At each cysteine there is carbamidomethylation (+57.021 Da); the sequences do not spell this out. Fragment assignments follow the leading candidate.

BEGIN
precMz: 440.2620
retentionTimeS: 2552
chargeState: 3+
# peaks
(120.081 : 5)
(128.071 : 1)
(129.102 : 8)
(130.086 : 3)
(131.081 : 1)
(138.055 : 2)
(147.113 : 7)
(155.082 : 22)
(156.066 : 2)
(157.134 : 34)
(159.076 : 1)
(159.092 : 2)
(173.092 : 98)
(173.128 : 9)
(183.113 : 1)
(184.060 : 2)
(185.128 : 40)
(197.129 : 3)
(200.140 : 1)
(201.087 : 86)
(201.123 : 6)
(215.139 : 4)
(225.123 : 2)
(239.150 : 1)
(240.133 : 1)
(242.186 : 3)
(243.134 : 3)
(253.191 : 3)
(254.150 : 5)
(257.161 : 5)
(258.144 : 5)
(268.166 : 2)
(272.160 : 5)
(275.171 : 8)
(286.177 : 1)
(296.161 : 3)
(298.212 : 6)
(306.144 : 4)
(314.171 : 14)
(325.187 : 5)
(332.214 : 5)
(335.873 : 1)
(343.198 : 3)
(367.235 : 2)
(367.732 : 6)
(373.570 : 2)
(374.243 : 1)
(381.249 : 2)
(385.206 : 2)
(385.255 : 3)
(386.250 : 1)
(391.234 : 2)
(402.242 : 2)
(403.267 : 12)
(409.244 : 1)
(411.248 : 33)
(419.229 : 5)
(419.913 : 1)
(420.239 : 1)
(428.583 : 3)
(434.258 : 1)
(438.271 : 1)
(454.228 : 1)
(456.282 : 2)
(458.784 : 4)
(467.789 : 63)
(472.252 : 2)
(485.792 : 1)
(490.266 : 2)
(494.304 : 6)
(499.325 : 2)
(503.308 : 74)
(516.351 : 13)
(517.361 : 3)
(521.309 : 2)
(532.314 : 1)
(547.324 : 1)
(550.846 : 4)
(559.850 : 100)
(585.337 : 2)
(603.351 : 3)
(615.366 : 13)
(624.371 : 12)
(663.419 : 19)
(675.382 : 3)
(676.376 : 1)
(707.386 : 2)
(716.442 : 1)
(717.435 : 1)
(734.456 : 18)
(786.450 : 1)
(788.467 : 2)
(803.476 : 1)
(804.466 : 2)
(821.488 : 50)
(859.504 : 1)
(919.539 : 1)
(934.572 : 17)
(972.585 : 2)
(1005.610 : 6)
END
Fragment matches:
- y1, 147.11
- y2, 275.17
- y3, 403.27
- y4, 516.35
- y5, 663.42
- y5²⁺, 332.21
- y6, 734.46
- y6²⁺, 367.73
- y7, 821.49
- y7²⁺, 411.25
- y8, 934.57
- y8²⁺, 467.79
- y9, 1005.61
- y9²⁺, 503.31
- y9³⁺, 335.87
- y10²⁺, 559.85
- y10³⁺, 373.57
- y11²⁺, 624.37
- b2, 201.09
- b3, 314.17
- b4, 385.21
- y1-H2O, 129.10
- y1-NH3, 130.09
- y2-H2O, 257.16
- y2-NH3, 258.14
- y3-H2O, 385.26
- y4-NH3, 499.33
- y6-NH3, 717.44
- y7-H2O, 803.48
- y7-NH3, 804.47
- y7-H2O²⁺, 402.24
- y8-H2O²⁺, 458.78
- y9-H2O²⁺, 494.30
- y10-H2O²⁺, 550.85
- y11-H2O²⁺, 615.37
- b3-H2O, 296.16
- a2, 173.09
- a3, 286.18
- precursor-H2O³⁺, 434.26
- int. SA-CO, 131.08
- int. LA-CO, 157.13
- int. SA, 159.08
- int. LS-CO, 173.13
- int. LS-H2O, 183.11
- int. LA, 185.13
- int. LS, 201.12
- int. EL-CO, 215.14
- int. EL-H2O, 225.12
- int. LK, 242.19
- int. EL, 243.13
- int. ALS-H2O, 254.15
- int. ALS, 272.16
- int. LAL, 298.21
- int. SAF, 306.14
- int. ALSA, 343.20
- int. LSAF, 419.23
- Imm-F, 120.08
Candidate: AELALSAFLKQK (99%)
Molecular formula: C61H103N15O17
Calculated monoisotopic mass: 1317.7656 Da
Mass error: -1.1 ppm
Cleavages seen: 11 of 11
Neutral mass: 1317.764 Da
Residues whose order the peaks leave open: none

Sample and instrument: Sample conditions: run type: standard. Fragment ions were generated by HCD. The peptides are synthetic standards.